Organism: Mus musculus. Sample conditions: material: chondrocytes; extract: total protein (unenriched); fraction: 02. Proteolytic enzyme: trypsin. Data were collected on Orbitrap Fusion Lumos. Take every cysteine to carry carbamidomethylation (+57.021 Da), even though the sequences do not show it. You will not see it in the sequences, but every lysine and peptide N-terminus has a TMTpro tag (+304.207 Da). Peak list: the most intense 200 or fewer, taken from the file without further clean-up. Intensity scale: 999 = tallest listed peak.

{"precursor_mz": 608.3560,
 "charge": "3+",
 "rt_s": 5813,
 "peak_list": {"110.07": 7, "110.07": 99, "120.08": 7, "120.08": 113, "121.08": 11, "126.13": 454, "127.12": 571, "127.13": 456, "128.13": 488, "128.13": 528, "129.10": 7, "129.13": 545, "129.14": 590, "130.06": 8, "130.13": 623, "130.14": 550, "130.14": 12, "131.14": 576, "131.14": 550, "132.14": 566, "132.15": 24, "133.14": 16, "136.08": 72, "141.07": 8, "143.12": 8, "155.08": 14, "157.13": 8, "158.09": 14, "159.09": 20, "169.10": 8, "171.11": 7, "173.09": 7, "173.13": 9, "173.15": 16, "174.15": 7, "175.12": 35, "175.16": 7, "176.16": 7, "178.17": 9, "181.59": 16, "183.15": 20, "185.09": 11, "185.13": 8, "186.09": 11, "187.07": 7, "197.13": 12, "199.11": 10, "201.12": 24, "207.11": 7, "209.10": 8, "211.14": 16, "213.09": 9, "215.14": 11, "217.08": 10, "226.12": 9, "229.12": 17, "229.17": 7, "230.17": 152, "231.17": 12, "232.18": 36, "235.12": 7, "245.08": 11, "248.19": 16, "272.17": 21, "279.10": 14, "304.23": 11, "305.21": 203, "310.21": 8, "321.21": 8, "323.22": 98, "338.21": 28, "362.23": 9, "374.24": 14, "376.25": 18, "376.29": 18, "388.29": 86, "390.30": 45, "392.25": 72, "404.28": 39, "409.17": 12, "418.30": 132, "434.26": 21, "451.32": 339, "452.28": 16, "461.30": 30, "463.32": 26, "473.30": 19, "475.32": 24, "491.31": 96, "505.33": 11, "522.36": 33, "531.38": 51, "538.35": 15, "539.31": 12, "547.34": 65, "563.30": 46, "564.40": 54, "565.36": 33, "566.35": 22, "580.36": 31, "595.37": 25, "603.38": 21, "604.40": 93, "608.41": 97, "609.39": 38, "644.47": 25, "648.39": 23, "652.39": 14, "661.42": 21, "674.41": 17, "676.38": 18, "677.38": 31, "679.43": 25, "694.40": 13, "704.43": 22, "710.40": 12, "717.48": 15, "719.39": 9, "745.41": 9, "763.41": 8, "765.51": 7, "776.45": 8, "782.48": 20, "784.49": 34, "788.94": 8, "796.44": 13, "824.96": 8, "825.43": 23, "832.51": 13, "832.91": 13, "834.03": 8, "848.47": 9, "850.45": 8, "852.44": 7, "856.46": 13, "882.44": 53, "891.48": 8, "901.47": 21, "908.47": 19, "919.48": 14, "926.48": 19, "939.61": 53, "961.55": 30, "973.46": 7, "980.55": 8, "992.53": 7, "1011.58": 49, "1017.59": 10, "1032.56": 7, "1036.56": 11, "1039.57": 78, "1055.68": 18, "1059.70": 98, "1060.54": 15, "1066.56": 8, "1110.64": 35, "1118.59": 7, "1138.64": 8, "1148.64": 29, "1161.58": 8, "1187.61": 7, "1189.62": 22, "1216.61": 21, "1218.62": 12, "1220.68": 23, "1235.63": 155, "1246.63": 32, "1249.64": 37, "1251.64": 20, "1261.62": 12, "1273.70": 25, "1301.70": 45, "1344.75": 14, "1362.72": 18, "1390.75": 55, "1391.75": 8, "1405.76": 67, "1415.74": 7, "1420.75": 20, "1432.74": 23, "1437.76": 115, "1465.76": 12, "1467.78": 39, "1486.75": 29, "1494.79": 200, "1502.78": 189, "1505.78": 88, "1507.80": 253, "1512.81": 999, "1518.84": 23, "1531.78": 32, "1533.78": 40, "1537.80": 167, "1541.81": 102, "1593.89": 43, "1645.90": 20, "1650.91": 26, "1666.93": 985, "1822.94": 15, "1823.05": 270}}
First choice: LGQALTEVYAK with a sodium ion in place of a proton (+21.982 Da); the site is not settled
Match probability: 0.40
Lower-ranked matches: none
What each peak is: 130.13 = reporter ion, 129.14 = reporter ion, 131.14 = reporter ion, 127.12 = reporter ion, 132.14 = reporter ion, 130.14 = reporter ion, 131.14 = reporter ion, 129.13 = reporter ion, 128.13 = reporter ion, 128.13 = reporter ion, 127.13 = reporter ion, 126.13 = reporter ion, 451.32 = y1, 1823.05 = precursor, 305.21 = cleaved tag, 418.30 = b1, 1039.57 = b7, 136.08 = imm(Y), 1405.76 = y10, 1011.58 = a7, 1301.70 = b9, 390.30 = a1, 1110.64 = a8, 784.49 = y4, 522.36 = y2, 1273.70 = a9, 475.32 = b2, 132.15 = reporter ion, 1220.68 = y8, 603.38 = b3, 674.41 = b4, 133.14 = reporter ion, 130.14 = reporter ion, 1036.56 = y6, 505.33 = y2-NH3, 1138.64 = b8